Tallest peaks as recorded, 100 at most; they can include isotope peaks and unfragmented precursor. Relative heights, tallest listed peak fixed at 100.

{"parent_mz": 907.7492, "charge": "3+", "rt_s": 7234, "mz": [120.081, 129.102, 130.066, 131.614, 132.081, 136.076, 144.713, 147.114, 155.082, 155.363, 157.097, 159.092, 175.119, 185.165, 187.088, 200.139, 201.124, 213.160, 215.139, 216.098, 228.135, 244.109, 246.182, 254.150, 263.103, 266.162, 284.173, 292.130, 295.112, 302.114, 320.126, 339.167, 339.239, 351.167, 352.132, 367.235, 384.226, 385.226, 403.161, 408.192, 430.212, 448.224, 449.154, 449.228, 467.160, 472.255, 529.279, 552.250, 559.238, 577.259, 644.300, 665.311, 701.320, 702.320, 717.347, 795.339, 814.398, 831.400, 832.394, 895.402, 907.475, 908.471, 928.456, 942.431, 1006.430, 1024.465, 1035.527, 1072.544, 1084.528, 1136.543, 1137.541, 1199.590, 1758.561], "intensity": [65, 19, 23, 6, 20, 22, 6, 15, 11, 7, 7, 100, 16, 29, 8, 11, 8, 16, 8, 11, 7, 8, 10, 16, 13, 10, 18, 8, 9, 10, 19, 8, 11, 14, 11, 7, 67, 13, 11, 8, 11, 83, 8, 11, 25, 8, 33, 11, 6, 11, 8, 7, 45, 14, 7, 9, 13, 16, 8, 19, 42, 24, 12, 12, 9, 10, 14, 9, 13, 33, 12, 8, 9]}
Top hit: LGWSQYQSTGNNWDGVNIGN[Deamidated]GSTHK
Reliability: probable, 90%
Formula: C117H169N35O41
Calculated monoisotopic mass: 2720.2215 Da
Share of listed intensity explained: 35%
Bond coverage: 10 of 24
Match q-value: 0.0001
Protein match: Outer membrane protein A (ompA, B4EVD6)
Protein positions: 34-58
Protein's organism: Proteus mirabilis
Precursor neutral mass: 2720.226 Da
Residues the ladder does not order: L1-W13, G15-V16, S22-T23
Annotation:
159.09,W immonium
384.23,internal-GVNI
701.32,y7
529.28,y5
136.08,Y immonium
129.10,y1-H2O
284.17,y2
147.11,y1
702.32,y7 isotope
351.17,y7++
385.23,internal-GVNI isotope
814.40,y8
1084.53,y11
928.46,y9
266.16,y2-H2O
1199.59,y12
472.26,y4
644.30,y6
717.35,b6-H2O

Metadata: The study's record names Candida albicans and Proteus mirabilis HI4320. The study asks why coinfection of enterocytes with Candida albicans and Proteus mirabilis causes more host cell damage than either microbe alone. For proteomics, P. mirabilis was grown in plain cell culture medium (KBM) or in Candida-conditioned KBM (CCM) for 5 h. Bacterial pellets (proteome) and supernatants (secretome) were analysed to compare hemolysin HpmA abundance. Conditions of this sample: strain: HI4320; medium: KBM cell culture medium; treatment: none (unconditioned medium); time: 5 h. The protease here was trypsin. Run on Q Exactive HF.